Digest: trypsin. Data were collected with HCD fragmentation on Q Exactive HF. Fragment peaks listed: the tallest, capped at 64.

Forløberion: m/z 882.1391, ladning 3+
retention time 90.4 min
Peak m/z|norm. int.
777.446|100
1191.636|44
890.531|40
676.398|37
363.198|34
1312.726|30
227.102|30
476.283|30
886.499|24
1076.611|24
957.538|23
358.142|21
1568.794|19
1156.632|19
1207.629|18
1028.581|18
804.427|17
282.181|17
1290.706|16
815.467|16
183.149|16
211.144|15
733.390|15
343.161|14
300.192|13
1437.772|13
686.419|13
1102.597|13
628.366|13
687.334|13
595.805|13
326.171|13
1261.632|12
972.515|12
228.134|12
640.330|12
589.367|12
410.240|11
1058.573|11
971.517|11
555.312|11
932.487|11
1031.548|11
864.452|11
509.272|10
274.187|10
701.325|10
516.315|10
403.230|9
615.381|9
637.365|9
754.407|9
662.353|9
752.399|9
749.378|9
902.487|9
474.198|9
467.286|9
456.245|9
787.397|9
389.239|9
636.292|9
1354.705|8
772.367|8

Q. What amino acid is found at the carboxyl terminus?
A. Arginine (R)

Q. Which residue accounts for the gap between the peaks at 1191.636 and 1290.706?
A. The separation is 99.070, consistent with valine (V) at residue mass 99.068.

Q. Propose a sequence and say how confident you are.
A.
1. GSTPALQVQPEVFVDWLTSLLSTR - 98%

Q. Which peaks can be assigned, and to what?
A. 363.198 (y3+) | 476.283 (y4+) | 589.367 (y5+) | 676.398 (y6+) | 777.446 (y7+) | 890.531 (y8+) | 1076.611 (y9+) | 1191.636 (y10+) | 1290.706 (y11+) | 1437.772 (y12+) | 343.161 (b4+) | 754.407 (b8+) | 1207.629 (b12+) | 1354.705 (b13+) | 1568.794 (b15+) | 509.272 (b6-H2O+) | 864.452 (b9-H2O+) | 227.102 (int. PE) | 228.134 (int. QV) | 282.181 (int. PAL) | 326.171 (int. PEV) | 410.240 (int. PALQ) | 637.365 (int. PALQVQ) | 687.334 (int. PEVFVD)

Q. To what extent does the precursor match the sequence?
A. The error is +1.8 ppm relative to the theoretical m/z of 882.1375.

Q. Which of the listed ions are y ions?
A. y3, y4, y5, y6, y7, y8, y9, y10, y11 and y12.